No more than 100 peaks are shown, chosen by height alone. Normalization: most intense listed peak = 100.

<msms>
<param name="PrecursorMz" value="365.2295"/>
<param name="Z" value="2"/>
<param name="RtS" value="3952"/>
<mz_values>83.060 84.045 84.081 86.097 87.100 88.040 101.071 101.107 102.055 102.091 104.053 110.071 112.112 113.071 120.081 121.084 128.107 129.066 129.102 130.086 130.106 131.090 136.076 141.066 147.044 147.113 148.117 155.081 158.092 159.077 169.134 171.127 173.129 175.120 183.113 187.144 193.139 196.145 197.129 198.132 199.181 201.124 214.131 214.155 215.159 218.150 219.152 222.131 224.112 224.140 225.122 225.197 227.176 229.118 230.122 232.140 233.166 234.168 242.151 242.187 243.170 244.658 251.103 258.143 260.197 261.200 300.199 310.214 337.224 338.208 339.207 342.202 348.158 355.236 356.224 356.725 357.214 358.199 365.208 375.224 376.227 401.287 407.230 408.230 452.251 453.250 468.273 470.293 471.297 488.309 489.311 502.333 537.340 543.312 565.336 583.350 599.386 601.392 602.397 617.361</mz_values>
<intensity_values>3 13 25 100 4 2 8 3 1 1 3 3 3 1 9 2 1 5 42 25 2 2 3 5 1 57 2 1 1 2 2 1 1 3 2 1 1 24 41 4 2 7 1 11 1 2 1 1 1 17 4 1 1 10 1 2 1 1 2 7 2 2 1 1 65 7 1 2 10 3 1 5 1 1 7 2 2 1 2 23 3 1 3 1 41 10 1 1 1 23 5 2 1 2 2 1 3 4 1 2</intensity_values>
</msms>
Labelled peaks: 147.113 is y1 +K; 260.197 is y2 +I; 375.224 is y3 +D; 488.309 is y4 +L; 244.658 is y4++; 601.392 is y5 +I; 129.066 is b2 +AG; 242.151 is b3 +I; 355.236 is b4 +L; 583.350 is b6 +DI; 129.102 is y1-H2O; 130.086 is y1-NH3; 242.187 is y2-H2O; 243.170 is y2-NH3; 357.214 is y3-H2O; 358.199 is y3-NH3; 470.293 is y4-H2O; 224.140 is b3-H2O; 337.224 is b4-H2O; 452.251 is b5-H2O; 565.336 is b6-H2O; 101.071 is a2; 214.155 is a3; 356.224 is prec-H2O++; 199.181 is int IL-CO; 201.124 is int LD-CO; 227.176 is int IL; 229.118 is int LD; 342.202 is int ILD; 84.081 is Imm-K-NH3; 86.097 is Imm-L/I; 88.040 is Imm-D; 101.107 is Imm-K; 87.100 is Imm-L/I iso1; 130.106 is y1-H2O iso1; 131.090 is y1-NH3 iso1; 148.117 is y1 iso1; 215.159 is a3 iso1; 230.122 is int LD iso1; 261.200 is y2 iso1; 356.725 is prec-H2O++ iso1; 376.227 is y3 iso1; 453.250 is b5-H2O iso1; 489.311 is y4 iso1; 602.397 is y5 iso1
ID: AGILDIK [0.98]
Mods: none; Theoretical neutral mass: 728.4432 Da; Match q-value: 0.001; Protein: NACHT and WD repeat domain-containing protein 2 (A0A8R2AIY1); Residues: 1539-1545; Order taken from the database: A1-G2

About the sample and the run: The sample analysed here came from Bombyx mori. Experimental condition: material: whole animal; time: egg, freshly laid (white); stage: egg. Proteins were cut into peptides with trypsin. Peptides were fragmented with HCD and the spectra were recorded on Orbitrap Exploris 480.